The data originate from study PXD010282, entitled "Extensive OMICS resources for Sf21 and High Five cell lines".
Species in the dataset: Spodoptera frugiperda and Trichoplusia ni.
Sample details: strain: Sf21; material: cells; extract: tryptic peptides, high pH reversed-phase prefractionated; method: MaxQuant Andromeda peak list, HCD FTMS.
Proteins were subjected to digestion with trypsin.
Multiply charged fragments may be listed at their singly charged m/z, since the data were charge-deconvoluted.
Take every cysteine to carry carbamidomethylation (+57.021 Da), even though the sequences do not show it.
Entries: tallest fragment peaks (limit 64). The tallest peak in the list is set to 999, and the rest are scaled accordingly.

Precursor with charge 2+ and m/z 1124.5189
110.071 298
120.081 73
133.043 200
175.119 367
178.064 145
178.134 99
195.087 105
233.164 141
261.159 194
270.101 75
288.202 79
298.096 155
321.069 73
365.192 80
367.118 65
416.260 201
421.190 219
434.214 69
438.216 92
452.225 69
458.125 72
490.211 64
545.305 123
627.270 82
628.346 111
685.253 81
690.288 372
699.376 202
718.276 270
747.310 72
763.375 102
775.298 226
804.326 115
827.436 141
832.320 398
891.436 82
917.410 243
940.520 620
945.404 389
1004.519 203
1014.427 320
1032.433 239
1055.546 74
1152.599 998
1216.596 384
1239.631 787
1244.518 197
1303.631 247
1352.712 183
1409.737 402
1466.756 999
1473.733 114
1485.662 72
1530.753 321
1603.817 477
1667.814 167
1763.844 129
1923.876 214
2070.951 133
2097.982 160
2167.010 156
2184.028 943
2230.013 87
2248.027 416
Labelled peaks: 110.07 -> imm(H), 120.08 -> imm(F), 133.04 -> imm(C(cam)), 175.12 -> y1, 233.16 -> a2, 261.16 -> b2, 288.20 -> y2, 365.19 -> internal-HGGL, 416.26 -> y3, 421.19 -> b3, 458.13 -> internal-CCH, 545.31 -> y4, 690.29 -> a5, 699.38 -> y6-CH4SO, 718.28 -> b5, 747.31 -> a6, 763.38 -> y6, 775.30 -> b6, 804.33 -> a7, 827.44 -> y7-CH4SO, 832.32 -> b7, 891.44 -> y7, 917.41 -> a8, 940.52 -> y8-CH4SO, 945.40 -> b8, 1004.52 -> y8, 1014.43 -> b9-H2O, 1032.43 -> b9, 1055.55 -> y9-CH4SO, 1152.60 -> y10-CH4SO, 1216.60 -> y10, 1239.63 -> y11-CH4SO, 1244.52 -> b11, 1303.63 -> y11, 1352.71 -> y12-CH4SO, 1409.74 -> y13-CH4SO, 1466.76 -> y14-CH4SO, 1473.73 -> y13, 1485.66 -> b13, 1530.75 -> y14, 1603.82 -> y15-CH4SO, 1667.81 -> y15, 1763.84 -> y16-CH4SO, 1923.88 -> y17-CH4SO, 2070.95 -> y18-CH4SO, 2248.03 -> precursor
Leading candidate: IFCCHGGLSPDLQAM[Oxidation]EQIR 99%
Modified residues: oxidation on M15; Chemical formula: C94H150N28O30S3; Calculated mass: 2247.0235 Da; Precursor error: -0.1 ppm; Matched intensity: 82%; Bond coverage: 15 of 18; Species: Spodoptera frugiperda